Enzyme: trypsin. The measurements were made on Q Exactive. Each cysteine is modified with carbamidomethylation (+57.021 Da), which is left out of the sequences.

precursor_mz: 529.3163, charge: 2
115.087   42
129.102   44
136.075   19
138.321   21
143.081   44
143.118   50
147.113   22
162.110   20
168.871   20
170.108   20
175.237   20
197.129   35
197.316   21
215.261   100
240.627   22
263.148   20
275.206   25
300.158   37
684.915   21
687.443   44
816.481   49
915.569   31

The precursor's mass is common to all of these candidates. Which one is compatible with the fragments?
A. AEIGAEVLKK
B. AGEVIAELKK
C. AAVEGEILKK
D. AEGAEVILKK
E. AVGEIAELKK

Answer: C (AAVEGEILKK).

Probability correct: 0.99
Assignments: y1 = 147.11, y2 = 275.21, y6 = 687.44, y7 = 816.48, y8 = 915.57, b2 = 143.08, y1-H2O = 129.10, a2 = 115.09, int AVE = 300.16